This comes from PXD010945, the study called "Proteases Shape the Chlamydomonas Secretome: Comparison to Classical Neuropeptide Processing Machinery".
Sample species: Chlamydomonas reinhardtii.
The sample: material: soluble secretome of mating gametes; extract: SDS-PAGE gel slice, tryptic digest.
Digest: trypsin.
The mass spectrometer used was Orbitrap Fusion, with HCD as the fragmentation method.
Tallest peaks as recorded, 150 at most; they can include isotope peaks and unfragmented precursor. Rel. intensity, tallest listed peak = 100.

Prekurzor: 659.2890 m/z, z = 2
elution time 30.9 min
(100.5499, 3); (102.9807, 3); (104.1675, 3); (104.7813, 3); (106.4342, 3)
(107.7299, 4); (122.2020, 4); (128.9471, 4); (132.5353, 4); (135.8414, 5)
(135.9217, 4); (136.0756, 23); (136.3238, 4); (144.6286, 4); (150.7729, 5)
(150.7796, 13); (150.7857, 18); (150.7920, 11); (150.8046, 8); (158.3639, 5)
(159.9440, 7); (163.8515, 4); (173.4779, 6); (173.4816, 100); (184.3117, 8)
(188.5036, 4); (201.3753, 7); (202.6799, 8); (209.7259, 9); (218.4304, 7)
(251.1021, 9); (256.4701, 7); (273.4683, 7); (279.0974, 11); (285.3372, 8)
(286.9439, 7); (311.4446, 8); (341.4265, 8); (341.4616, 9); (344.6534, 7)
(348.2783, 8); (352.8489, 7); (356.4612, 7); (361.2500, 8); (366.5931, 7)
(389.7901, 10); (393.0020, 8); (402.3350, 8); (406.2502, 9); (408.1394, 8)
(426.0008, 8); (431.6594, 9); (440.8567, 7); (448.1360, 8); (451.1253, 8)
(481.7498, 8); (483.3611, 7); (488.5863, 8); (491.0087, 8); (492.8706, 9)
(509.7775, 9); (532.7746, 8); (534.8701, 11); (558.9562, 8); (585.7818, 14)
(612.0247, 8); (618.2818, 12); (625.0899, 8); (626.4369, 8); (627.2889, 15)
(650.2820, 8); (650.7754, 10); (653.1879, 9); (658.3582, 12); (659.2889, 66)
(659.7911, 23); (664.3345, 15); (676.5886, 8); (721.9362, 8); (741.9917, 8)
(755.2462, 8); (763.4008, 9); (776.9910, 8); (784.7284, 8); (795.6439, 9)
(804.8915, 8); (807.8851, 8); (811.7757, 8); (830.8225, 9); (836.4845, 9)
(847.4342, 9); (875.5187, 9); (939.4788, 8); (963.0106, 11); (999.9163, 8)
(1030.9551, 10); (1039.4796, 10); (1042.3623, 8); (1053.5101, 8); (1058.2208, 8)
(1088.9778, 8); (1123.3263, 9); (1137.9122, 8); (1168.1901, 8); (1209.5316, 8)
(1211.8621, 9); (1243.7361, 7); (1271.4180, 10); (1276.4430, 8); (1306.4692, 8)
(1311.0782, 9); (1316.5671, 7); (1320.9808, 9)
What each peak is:
prec++: 659.2889
prec++ iso1: 659.7911
Imm-Y: 136.0756
prec-CH4SO++: 627.2889
y5: 664.3345
b2: 279.0974
y8: 1039.4796
prec-NH3++: 650.7754
y3: 406.2502
y6: 763.4008
a2: 251.1021
b3: 408.1394
prec-H2O++: 650.2820
What it could be:
#1 YDEM[Oxidation]VEEMKK (very likely)
Precursor error: +0.5 ppm; Explained intensity: 20%; Backbone bonds with an ion: 5 of 9; Taxon: Chlamydomonas reinhardtii; Residues whose order the peaks leave open: Y1-D2, M8-K10